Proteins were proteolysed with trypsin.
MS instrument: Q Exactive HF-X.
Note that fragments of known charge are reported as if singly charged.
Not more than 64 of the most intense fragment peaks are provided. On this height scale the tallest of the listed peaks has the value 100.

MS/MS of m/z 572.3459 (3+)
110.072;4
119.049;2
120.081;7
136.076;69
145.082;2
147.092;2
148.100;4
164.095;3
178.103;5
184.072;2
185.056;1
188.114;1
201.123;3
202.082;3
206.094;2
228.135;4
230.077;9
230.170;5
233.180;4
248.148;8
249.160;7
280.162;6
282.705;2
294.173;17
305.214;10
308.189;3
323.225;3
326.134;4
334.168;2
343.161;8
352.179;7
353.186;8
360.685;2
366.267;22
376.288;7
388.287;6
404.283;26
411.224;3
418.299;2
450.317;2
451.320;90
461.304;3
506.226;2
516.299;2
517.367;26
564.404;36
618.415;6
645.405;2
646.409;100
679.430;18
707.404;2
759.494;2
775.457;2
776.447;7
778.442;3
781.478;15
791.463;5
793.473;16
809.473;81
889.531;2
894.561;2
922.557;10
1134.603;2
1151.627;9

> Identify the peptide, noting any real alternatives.
#1 (tmtpro)-VLEYLNDLK(tmtpro): 99%

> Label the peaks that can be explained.
y1 at 451.32, y2 at 564.40, y2^2+ at 282.71, y3 at 679.43, y4 at 793.47, b1 at 404.28, b2 at 517.37, b3 at 646.41, b4 at 809.47, b5 at 922.56, b7 at 1151.63, y4-H2O at 775.46, y4-NH3 at 776.45, y5-NH3 at 889.53, b4-H2O at 791.46, b7-NH3 at 1134.60, a1 at 376.29, a3 at 618.42, a4 at 781.48, a5 at 894.56, internal ND-CO at 202.08, internal LN at 228.14, internal ND at 230.08, internal LND at 343.16, internal YLND at 506.23, Y immonium at 136.08, intact tag at 305.21

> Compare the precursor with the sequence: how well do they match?
The calculated m/z is 572.3460, so the error is -0.2 ppm.

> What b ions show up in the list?
b1, b2, b3, b4, b5 and b7.

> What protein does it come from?
Multiple inositol polyphosphate phosphatase 1 (MINPP1, A0A9F3W0R8), residues 157 to 165.